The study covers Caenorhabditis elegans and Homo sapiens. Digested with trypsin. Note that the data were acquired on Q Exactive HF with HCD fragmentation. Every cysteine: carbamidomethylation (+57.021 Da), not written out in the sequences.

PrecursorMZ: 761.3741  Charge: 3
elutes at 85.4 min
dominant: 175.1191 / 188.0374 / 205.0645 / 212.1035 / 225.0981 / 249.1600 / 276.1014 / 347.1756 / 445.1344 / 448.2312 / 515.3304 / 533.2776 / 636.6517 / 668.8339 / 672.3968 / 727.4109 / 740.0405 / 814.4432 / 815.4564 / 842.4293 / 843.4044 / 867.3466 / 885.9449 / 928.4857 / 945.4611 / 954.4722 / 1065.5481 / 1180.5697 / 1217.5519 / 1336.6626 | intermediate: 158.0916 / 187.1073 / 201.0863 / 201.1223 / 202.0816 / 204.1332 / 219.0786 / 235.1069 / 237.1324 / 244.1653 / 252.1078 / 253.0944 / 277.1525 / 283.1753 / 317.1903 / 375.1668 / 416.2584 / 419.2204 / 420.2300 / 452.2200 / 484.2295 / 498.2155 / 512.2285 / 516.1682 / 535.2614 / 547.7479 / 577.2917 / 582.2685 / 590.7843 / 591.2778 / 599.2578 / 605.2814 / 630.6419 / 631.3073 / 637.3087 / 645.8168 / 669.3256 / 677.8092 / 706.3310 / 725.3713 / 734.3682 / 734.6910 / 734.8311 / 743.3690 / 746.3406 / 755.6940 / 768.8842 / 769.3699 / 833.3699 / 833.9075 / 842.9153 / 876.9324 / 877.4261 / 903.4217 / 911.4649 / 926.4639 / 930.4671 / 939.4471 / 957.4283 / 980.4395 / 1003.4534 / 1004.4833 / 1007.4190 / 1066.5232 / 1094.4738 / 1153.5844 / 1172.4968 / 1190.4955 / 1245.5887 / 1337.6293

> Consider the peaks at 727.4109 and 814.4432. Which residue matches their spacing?
Measured gap 87.0323 versus residue mass 87.0320: a match to serine (S).

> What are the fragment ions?
  175.1191 y1+ +R
  317.1903 y3+ +AA
  416.2584 y4+ +V
  515.3304 y5+ +V
  727.4109 y7+ +PD
  814.4432 y8+ +S
  928.4857 y9+ +N
  1065.5481 y10+ +H
  533.2776 y10++
  1180.5697 y11+ +D
  590.7843 y11++
  1336.6626 y13+ +GV
  668.8339 y13++
  725.3713 y14++ +I
  768.8842 y15++ +S
  842.4293 y16++ +F
  885.9449 y17++ +S
  954.4722 y18++ +H
  205.0645 b2+ +GM[Oxidation]
  276.1014 b3+ +A
  375.1668 b4+ +V
  512.2285 b5+ +H
  599.2578 b6+ +S
  746.3406 b7+ +F
  833.3699 b8+ +S
  1003.4534 b10+ +IG
  1217.5519 b12+ +VD
  677.8092 b13++ +H
  734.8311 b14++ +N
  158.0916 y1-NH3+
  911.4649 y9-NH3+
  582.2685 y11-NH3++
  631.3073 y12-H2O++
  833.9075 y16-NH3++
  876.9324 y17-H2O++
  877.4261 y17-NH3++
  945.4611 y18-H2O++
  212.1035 b3-CH4SO+
  448.2312 b5-CH4SO+
  535.2614 b6-CH4SO+
  347.1756 a4+
  740.0405 p-CH4SO+++
  755.6940 p-NH3+++
  201.1223 int SI
  202.0816 int NS
  219.0786 int M[Oxidation]A
  225.0981 int HS
  235.1069 int SF
  237.1324 int VH
  252.1078 int HN
  253.0944 int DH

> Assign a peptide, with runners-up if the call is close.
{"GM[Oxidation]AVHSFSIGVDHNSPDVVAAR": "high"}

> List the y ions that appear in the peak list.
y1, y3, y4, y5, y7, y8, y9, y10, y11, y13, y14, y15, y16, y17 and y18.

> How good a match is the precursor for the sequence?
Since the calculated m/z is 761.3709, the error works out to +4.2 ppm.

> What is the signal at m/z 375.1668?
m/z 375.1668 is b4+: the first 4 residues (GMAV), charge 1+.